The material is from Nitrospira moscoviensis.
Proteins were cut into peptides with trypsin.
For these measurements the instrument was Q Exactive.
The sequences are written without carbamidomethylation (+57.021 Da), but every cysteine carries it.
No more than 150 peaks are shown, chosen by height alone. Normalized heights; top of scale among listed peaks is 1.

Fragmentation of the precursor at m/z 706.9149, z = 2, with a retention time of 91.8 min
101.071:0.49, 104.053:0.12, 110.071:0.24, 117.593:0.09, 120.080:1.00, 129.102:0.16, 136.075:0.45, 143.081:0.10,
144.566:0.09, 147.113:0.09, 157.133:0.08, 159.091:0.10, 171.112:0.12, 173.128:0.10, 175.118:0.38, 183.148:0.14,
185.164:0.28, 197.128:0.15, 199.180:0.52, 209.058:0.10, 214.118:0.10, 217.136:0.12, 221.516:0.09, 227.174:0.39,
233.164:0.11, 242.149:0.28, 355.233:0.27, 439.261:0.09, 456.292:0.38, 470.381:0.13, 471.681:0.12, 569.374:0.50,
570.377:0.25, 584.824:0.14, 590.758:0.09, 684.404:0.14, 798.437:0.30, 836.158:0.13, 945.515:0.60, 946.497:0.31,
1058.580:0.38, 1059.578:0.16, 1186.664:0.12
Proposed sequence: LLQLFNDLPIAR - near certain, 99%
Theoretical neutral mass: 1411.8187 Da; Explained intensity: 58%; Backbone bonds with an ion: 8 of 11; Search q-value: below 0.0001; Protein's organism: Nitrospira moscoviensis; Order not fixed by the main ion series: P9-A11
Assignments: 120.080 = immonium F; 945.515 = y8; 199.180 = a2; 569.374 = y5; 101.071 = immonium Q; 227.174 = b2; 175.118 = y1; 456.292 = y4; 798.437 = y7; 242.149 = LQ internal; 355.233 = b3; 570.377 = y5 13C; 584.824 = y10-H2O²⁺; 684.404 = y6; 1186.664 = y10; 439.261 = y4-NH3